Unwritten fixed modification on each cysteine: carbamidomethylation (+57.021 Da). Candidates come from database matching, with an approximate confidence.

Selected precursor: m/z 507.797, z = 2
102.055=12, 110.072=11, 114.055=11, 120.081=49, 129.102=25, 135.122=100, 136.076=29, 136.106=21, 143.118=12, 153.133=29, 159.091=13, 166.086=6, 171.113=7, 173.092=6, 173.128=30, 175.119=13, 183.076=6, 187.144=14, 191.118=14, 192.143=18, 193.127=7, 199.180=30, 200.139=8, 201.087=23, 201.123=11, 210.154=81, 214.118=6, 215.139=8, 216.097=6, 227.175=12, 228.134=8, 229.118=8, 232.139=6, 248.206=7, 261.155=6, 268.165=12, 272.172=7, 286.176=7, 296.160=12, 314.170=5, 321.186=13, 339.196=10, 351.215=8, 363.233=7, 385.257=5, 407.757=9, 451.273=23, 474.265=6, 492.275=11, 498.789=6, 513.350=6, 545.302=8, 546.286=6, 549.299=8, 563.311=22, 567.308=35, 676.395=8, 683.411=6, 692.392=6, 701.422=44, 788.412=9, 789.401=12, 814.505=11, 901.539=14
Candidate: K[Label:13C(6)]LEADLEGK[Label:13C(6)] - firm
Modified residues: a heavy SILAC label on K1 and a heavy SILAC label on K9
Molecular formula: C31[13C]12H75N11O16
Calculated monoisotopic mass: 1013.5796 Da
Intensity explained: 42%
Bonds covered: 6 of 8
Source protein: Centrosomal protein of 162 kDa (Cep162, Q6ZQ06)
Protein positions: 968-976
Precursor neutral mass: 1013.579 Da
Residues the ladder does not order: K1-L2, E3-A4
Ion assignments: 102.055 [immonium E] | 135.122 [y1-H2O] | 136.106 [y1-NH3] | 153.133 [y1] | 192.143 [y2-H2O] | 193.127 [y2-NH3] | 210.154 [y2] | 248.206 [b2] | 296.160 [int(LEA-H2O)] | 314.170 [int(LEA)] | 321.186 [y3-H2O] | 339.196 [y3] | 498.789 [precursor-H2O^2] | 545.302 [b5-H2O] | 546.286 [b5-NH3] | 549.299 [y5-H2O] | 563.311 [b5] | 567.308 [y5] | 676.395 [b6] | 788.412 [b7-NH3]

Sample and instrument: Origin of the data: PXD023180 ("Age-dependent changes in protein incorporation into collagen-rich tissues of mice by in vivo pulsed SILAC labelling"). The origin of the sample is Mus musculus. Sample conditions: treatment: pulsed SILAC heavy lysine diet. Digestion: trypsin. Peptide fragmentation: HCD.